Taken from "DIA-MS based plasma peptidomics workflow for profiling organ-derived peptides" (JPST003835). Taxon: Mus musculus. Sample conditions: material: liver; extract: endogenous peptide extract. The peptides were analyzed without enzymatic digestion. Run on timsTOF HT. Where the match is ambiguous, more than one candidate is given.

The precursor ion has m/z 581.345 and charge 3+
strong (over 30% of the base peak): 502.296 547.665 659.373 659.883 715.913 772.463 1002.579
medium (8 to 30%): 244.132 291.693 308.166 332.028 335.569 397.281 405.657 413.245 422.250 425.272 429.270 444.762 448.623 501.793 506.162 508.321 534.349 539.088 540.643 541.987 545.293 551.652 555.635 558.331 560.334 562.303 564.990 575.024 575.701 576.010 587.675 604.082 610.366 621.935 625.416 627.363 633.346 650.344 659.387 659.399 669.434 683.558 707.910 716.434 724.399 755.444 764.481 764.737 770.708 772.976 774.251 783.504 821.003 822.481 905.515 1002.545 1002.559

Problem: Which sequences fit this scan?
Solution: TPLLTTLPEKVRNFL
Confidence: 99%
Alternatives: none

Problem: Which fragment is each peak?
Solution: y_14+++ = 547.665; y_12++ = 715.913; y_13++ = 772.463; y_8 = 1002.579; y_8++ = 501.793; internal PEKVR = 610.366; b_5-H2O = 508.321; y_11++ = 659.387; y_7 = 905.515; b_4 = 425.272; internal LLTT = 429.270; y_9++ = 558.331; b_6 = 627.363; a_4 = 397.281; y_14++ = 821.003